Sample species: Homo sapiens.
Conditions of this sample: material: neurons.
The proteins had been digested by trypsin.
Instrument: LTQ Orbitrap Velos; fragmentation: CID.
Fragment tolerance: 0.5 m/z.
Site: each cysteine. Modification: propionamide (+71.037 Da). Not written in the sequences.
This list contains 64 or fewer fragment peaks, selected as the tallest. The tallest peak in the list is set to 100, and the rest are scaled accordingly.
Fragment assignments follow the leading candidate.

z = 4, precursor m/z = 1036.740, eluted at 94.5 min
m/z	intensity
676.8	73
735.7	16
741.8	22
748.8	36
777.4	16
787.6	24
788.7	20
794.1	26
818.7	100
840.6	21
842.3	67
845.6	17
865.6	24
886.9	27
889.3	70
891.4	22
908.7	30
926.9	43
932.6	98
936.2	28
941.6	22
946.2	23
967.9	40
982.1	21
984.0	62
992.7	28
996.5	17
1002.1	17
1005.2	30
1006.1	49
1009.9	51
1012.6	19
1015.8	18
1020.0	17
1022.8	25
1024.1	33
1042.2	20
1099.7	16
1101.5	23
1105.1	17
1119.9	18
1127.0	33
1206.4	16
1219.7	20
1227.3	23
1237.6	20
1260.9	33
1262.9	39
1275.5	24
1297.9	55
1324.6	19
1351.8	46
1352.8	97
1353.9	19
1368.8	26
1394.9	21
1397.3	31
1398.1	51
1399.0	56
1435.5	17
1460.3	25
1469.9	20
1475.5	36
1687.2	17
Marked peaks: none
Peptide matches: not identified